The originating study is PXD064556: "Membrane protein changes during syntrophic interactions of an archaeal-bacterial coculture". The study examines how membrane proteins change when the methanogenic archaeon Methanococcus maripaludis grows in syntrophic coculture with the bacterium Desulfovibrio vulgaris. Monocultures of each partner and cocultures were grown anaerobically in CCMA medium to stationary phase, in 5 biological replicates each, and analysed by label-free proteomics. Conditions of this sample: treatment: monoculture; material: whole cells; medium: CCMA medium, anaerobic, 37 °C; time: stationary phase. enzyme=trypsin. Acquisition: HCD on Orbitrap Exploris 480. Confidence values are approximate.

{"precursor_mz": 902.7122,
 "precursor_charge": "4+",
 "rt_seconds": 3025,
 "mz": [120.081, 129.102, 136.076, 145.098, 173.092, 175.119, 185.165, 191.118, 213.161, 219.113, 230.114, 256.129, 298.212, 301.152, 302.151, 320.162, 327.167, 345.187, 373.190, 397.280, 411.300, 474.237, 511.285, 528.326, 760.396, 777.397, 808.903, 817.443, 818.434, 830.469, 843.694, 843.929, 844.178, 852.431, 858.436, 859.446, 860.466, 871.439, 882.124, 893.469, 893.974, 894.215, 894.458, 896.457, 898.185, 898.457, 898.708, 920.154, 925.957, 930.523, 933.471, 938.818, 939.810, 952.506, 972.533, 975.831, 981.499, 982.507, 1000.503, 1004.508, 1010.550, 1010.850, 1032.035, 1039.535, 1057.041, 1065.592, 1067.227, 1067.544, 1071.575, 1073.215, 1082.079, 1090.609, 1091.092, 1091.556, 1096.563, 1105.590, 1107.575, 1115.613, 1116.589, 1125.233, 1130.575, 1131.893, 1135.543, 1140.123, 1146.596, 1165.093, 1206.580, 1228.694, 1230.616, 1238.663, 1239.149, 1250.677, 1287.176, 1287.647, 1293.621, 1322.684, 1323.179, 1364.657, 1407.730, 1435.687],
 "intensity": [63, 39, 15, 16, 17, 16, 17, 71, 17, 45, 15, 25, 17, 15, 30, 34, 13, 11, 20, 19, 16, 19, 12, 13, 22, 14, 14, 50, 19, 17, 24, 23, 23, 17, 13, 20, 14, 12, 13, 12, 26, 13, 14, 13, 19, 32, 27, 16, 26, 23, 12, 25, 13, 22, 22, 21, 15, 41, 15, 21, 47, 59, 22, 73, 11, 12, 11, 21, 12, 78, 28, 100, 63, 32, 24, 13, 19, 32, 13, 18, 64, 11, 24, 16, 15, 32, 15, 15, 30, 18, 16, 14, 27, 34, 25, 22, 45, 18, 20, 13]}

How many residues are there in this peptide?
A total of 34 residues.

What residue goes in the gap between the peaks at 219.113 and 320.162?
For a gap of 101.049, the match is threonine (T), with residue mass 101.048.

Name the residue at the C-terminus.
R (arginine).

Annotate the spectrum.
175.119 -> y1 | 474.237 -> y4 | 1130.575 -> y10 | 808.903 -> y15^2 | 852.431 -> y16^2 | 925.957 -> y17^2 | 982.507 -> y18^2 | 1096.563 -> y20^2 | 1165.093 -> y21^2 | 1230.616 -> y22^2 | 1287.176 -> y23^2 | 858.436 -> y23^3 | 1322.684 -> y24^2 | 882.124 -> y24^3 | 1407.730 -> y26^2 | 938.818 -> y26^3 | 981.499 -> y27^3 | 1039.535 -> y29^3 | 1073.215 -> y30^3 | 219.113 -> b2 | 320.162 -> b3 | 1032.035 -> b20^2 | 1067.544 -> b21^2 | 843.929 -> y16-17^2 | 302.151 -> b3-18 | 373.190 -> b4-18 | 191.118 -> a2 | 898.185 -> p-18^4 | 898.457 -> p-17^4 | 230.114 -> internal SAA | 298.212 -> internal LAL | 120.081 -> Imm-F | 898.708 -> p-17^4 M+1 | 1323.179 -> y24^2 M+1

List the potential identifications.
AFTATSSQGLALMHEVLFSAAGMRVPVVMMNANR, 95%

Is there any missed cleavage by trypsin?
Yes, 1; the enzyme did not cut after R24.

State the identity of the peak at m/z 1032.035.
m/z 1032.035 represents b20^2, namely the first 20 residues (AFTATSSQGLALMHEVLFSA), charge 2+.